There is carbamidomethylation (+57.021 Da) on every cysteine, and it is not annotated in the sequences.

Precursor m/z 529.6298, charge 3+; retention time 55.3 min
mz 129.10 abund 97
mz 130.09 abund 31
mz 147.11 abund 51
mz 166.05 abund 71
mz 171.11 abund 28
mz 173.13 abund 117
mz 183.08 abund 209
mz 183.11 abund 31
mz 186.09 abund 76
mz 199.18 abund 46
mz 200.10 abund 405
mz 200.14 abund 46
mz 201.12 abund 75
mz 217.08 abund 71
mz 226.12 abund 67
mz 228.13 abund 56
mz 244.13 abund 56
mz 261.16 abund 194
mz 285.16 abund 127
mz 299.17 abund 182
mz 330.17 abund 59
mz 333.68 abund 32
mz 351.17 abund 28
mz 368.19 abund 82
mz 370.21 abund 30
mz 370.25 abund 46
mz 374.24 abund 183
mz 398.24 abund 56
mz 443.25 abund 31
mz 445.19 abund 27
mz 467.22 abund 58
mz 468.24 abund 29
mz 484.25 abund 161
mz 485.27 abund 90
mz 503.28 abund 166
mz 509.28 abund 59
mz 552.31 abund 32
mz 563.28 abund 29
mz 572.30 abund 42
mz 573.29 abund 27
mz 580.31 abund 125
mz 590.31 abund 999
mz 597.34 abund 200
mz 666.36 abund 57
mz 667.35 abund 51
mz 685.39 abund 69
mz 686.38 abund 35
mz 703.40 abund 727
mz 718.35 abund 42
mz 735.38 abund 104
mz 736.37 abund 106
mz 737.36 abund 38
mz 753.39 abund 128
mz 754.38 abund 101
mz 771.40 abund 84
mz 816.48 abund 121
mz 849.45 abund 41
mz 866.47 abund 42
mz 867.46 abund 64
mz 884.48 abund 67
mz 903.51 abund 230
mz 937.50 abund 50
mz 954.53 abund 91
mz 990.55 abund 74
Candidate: AQVANLSSLLSELNK [0.99]
Elemental formula: C68H119N19O24 | Calculated monoisotopic mass: 1585.8675 Da | Protein match: Angiopoietin-related protein 7 (ANGPTL7, O43827) | Residues: 54-68 | Organism: Homo sapiens | Measured neutral mass: 1585.868 Da | Residues whose order the peaks leave open: A1-Q2
Explained peaks: {"y1-H2O": 129.10, "y1-NH3": 130.09, "y1": 147.11, "int(VA)": 171.11, "int(LS-CO)": 173.13, "b2-NH3": 183.08, "int(LS-H2O)": 183.11, "int(AN)": 186.09, "b2": 200.10, "int(QV-CO)": 200.14, "int(LS)": 201.12, "int(SE)": 217.08, "int(QV)": 228.13, "y2-NH3": 244.13, "y2": 261.16, "int(VAN)": 285.16, "b3": 299.17, "int(LSE)": 330.17, "b4": 370.21, "y3": 374.24, "int(VANL)": 398.24, "y8-H2O²⁺": 443.25, "b5": 484.25, "y4-H2O": 485.27, "y4": 503.28, "y10²⁺": 552.31, "y5-H2O": 572.30, "y5-NH3": 573.29, "b6-NH3": 580.31, "y5": 590.31, "b6": 597.34, "b7-H2O": 666.36, "y6-H2O": 685.39, "y6": 703.40, "b8-H2O": 753.39, "b8": 771.40, "y7": 816.48, "b9-H2O": 866.47, "b9-NH3": 867.46, "b9": 884.48, "y8": 903.51, "y9": 990.55}

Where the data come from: Sampled organism(s): Homo sapiens. Proteins were cut into peptides with trypsin. Tandem mass spectra were obtained by HCD.